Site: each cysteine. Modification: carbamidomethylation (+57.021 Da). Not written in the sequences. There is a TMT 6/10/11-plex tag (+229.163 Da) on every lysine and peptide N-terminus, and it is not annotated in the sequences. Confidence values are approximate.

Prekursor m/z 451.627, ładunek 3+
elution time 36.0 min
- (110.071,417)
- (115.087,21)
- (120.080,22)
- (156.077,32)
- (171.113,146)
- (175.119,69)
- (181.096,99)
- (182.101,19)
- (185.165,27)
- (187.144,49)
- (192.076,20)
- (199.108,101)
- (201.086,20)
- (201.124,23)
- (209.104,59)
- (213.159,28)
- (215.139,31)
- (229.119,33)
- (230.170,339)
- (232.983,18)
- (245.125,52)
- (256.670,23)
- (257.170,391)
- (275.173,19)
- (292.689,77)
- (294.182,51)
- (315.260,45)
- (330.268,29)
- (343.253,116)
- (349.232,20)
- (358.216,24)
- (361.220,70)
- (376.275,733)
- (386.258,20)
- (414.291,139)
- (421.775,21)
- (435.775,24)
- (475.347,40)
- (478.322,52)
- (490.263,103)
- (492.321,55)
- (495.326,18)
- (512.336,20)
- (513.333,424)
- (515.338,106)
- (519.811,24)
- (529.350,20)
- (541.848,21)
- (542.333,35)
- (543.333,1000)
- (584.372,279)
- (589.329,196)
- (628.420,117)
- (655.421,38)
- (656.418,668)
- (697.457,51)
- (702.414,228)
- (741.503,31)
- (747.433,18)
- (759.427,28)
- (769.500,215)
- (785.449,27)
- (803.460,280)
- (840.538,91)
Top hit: IAELLAHK
Estimated confidence: very high, 99%
Lower-ranked matches: none found
Modifications: only the fixed ones
Explained intensity: 70%
Bond coverage: 7 of 7
Order not shown by the fragments: none
Identified fragments:
110.07 imm H
201.09 AE internal
209.10 AH internal
230.17 tag ion
257.17 y(2)++
292.69 y(3)++
315.26 a(1)
343.25 b(1)
349.23 y(4)++
376.28 y(1)
414.29 b(2)
495.33 y(2)-H2O
513.33 y(2)
515.34 a(3)
543.33 b(3)
584.37 y(3)
628.42 a(4)
656.42 b(4)
697.46 y(4)
741.50 a(5)
769.50 b(5)
840.54 b(6)

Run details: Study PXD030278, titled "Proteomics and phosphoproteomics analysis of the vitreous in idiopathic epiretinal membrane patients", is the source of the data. Taxon: Homo sapiens. Sample details: material: vitreous humor. Cleavage enzyme: trypsin. The fragmentation method was HCD, and the measurements were made on Orbitrap Exploris 480.